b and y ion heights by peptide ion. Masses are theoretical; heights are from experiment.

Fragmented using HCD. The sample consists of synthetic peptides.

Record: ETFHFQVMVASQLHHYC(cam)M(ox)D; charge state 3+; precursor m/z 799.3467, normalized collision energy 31
134.045[0.03] <y(1)>
231.098[0.08] <b(2)>
281.080[0.39] <y(2)>
395.680[0.08] <b(6)(2+)>
441.111[0.35] <y(3)>
445.214[0.15] <b(7)(2+)>
496.192[0.06] <y(7)(2+)>
510.734[0.16] <b(8)(2+)>
515.225[0.26] <b(4)>
560.268[0.21] <b(9)(2+)>
603.737[0.09] <y(9)(2+)>
604.174[0.05] <y(4)>
639.255[0.04] <y(10)(2+)>
662.293[0.33] <b(5)>
688.790[0.04] <y(11)(2+)>
741.233[0.33] <y(5)>
754.310[0.08] <y(12)(2+)>
790.352[0.63] <b(6)>
803.844[0.04] <y(13)(2+)>
828.404[0.06] <b(14)(2+)>
878.292[0.34] <y(6)>
889.420[1.00] <b(7)>
896.933[0.13] <b(15)(2+)>
941.408[0.08] <y(15)(2+)>
978.465[0.13] <b(16)(2+)>
991.376[0.21] <y(7)>
1009.937[0.05] <y(16)(2+)>
1020.461[0.67] <b(8)>
1119.529[0.25] <b(9)>
1190.566[0.08] <b(10)>
1206.467[0.26] <y(9)>
1277.504[0.30] <y(10)>
1376.572[0.09] <y(11)>
1405.657[0.05] <b(12)>
1518.741[0.07] <b(13)>

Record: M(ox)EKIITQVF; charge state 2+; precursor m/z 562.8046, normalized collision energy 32
166.086[0.84] <y(1)>
265.155[0.42] <y(2)>
277.085[0.11] <b(2)>
316.178[0.03] <b(5)(2+)>
366.702[0.13] <b(6)(2+)>
393.213[0.02] <y(3)>
405.180[0.13] <b(3)>
430.731[0.25] <b(7)(2+)>
480.265[0.04] <b(8)(2+)>
518.264[0.34] <b(4)>
631.348[0.49] <b(5)>
732.396[0.26] <b(6)>
848.524[0.02] <y(7)>
860.455[1.00] <b(7)>
959.523[0.09] <b(8)>

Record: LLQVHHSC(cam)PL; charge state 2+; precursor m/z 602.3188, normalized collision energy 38
132.102[0.03] <y(1)>
227.175[0.17] <b(2)>
229.155[1.00] <y(2)>
355.234[0.18] <b(3)>
389.185[0.09] <y(3)>
454.302[0.03] <b(4)>
591.361[0.10] <b(5)>
613.276[0.18] <y(5)>
728.420[0.09] <b(6)>
750.335[0.17] <y(6)>
815.452[0.06] <b(7)>
849.404[0.05] <y(7)>
975.483[0.03] <b(8)>
1090.546[0.03] <y(9)>

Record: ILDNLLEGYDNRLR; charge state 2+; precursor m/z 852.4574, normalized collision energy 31
175.119[0.16] <y(1)>
227.175[0.06] <b(2)>
288.203[0.04] <y(2)>
342.202[0.04] <b(3)>
444.304[0.02] <y(3)>
447.233[0.14] <y(7)(2+)>
456.245[0.16] <b(4)>
511.754[0.02] <y(8)(2+)>
558.347[0.34] <y(4)>
568.296[0.04] <y(9)(2+)>
569.329[0.15] <b(5)>
624.838[0.04] <y(10)(2+)>
681.860[1.00] <y(11)(2+)>
739.373[0.15] <y(12)(2+)>
795.915[0.07] <y(13)(2+)>
811.456[0.04] <b(7)>
893.459[0.15] <y(7)>
1022.501[0.06] <y(8)>
1135.585[0.06] <y(9)>
1146.568[0.05] <b(10)>
1248.670[0.01] <y(10)>
1362.712[0.01] <y(11)>
1416.712[0.04] <b(12)>
1477.739[0.01] <y(12)>
1529.796[0.05] <b(13)>

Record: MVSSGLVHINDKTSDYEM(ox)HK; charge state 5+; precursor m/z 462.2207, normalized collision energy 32
147.113[1.00] <y(1)>
231.116[0.46] <b(2)>
284.172[0.38] <y(2)>
362.160[0.19] <y(5)(2+)>
419.674[0.09] <y(6)(2+)>
431.207[0.41] <y(3)>
463.190[0.17] <y(7)(2+)>
513.714[0.20] <y(8)(2+)>
545.247[0.76] <y(13)(3+)>
560.250[0.27] <y(4)>
578.270[0.37] <y(14)(3+)>
634.972[0.55] <y(16)(3+)>
663.983[0.55] <y(17)(3+)>
692.296[0.25] <y(11)(2+)>
692.993[0.28] <y(18)(3+)>
723.313[0.48] <y(5)>
748.838[0.29] <y(12)(2+)>
817.367[0.72] <y(13)(2+)>
838.340[0.28] <y(6)>
866.902[0.26] <y(14)(2+)>
923.444[0.13] <y(15)(2+)>
925.372[0.49] <y(7)>
1026.420[0.51] <y(8)>
1383.584[0.12] <y(11)>

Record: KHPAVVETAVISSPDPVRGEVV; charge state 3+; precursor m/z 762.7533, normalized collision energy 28
118.086[0.07] <y(1)>
217.155[0.07] <y(2)>
266.161[0.09] <b(2)>
378.224[0.04] <y(7)(2+)>
431.743[0.04] <b(8)(2+)>
467.261[0.28] <b(9)(2+)>
484.264[0.29] <y(9)(2+)>
516.795[0.38] <b(10)(2+)>
527.780[0.09] <y(10)(2+)>
533.319[0.04] <b(5)>
559.320[0.03] <y(5)>
573.338[0.15] <b(11)(2+)>
616.854[0.12] <b(12)(2+)>
632.388[0.02] <b(6)>
660.370[0.06] <b(13)(2+)>
755.441[0.34] <y(7)>
761.430[0.03] <b(7)>
763.415[1.00] <y(15)(2+)>
862.478[0.03] <b(8)>
870.468[0.05] <y(8)>
933.515[0.20] <b(9)>
967.521[0.59] <y(9)>
1032.584[0.28] <b(10)>
1035.553[0.13] <b(20)(2+)>
1054.553[0.16] <y(10)>
1085.087[0.05] <b(21)(2+)>
1141.585[0.29] <y(11)>
1145.668[0.07] <b(11)>
1232.700[0.02] <b(12)>
1254.669[0.07] <y(12)>
1319.732[0.03] <b(13)>

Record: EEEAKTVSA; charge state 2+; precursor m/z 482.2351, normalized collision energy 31
177.087[1.00] <y(2)>
259.092[0.13] <b(2)>
505.298[0.26] <y(5)>
576.335[0.21] <y(6)>
705.378[0.20] <y(7)>

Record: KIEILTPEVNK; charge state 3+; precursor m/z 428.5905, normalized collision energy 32
147.113[0.32] <y(1)>
242.186[0.06] <b(2)>
261.156[0.44] <y(2)>
293.663[0.70] <y(5)(2+)>
344.187[0.13] <y(6)(2+)>
349.726[0.04] <b(6)(2+)>
360.224[0.37] <y(3)>
371.229[0.15] <b(3)>
484.313[0.58] <b(4)>
489.267[0.31] <y(4)>
586.320[1.00] <y(5)>
597.397[0.45] <b(5)>
687.367[0.11] <y(6)>
698.445[0.03] <b(6)>

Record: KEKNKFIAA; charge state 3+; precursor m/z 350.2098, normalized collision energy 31
161.092[1.00] <y(2)>
258.145[0.22] <b(2)>
314.692[0.10] <b(5)(2+)>
386.240[0.21] <b(3)>
388.227[0.68] <b(6)(2+)>
444.769[0.17] <b(7)(2+)>
500.283[0.69] <b(4)>
628.378[0.34] <b(5)>
775.446[0.30] <b(6)>